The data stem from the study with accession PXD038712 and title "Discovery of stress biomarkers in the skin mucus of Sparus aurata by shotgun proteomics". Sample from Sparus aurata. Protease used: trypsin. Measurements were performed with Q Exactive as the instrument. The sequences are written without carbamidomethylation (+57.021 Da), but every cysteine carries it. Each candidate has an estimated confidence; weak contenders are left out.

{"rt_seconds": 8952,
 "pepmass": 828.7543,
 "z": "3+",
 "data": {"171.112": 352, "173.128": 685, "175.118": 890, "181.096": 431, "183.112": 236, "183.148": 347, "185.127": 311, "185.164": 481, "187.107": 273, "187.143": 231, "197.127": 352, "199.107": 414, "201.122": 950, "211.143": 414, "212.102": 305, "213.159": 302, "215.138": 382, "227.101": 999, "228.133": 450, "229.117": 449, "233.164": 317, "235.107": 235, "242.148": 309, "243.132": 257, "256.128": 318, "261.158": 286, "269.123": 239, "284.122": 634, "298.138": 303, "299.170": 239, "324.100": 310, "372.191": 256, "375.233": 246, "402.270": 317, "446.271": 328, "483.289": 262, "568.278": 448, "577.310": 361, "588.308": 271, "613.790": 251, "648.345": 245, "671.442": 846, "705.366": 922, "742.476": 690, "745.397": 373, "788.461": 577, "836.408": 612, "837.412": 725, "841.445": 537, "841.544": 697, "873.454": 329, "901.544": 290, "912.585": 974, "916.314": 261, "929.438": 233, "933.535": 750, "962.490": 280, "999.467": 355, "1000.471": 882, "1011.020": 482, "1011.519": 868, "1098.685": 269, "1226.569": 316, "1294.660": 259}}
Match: YCTFNDDIQGTASVAVAGVIAALK, 90%
PTMs: only the fixed ones | Calculated monoisotopic mass: 2483.2366 Da | Error: +1.8 ppm | Protein: Malic enzyme (ME3, A0A671V5N0) | Location: 309-332 | Taxon: Sparus aurata | Order not shown by the fragments: Y1-C2, T3-D7, I8-A12, S13-V14, G18-I20, A21-K24
Fragment annotation: 402.270 -> y4 | 671.442 -> y7 | 742.476 -> y8 | 841.544 -> y9 | 912.585 -> y10 | 1098.685 -> y12 | 324.100 -> b2 | 916.314 -> b7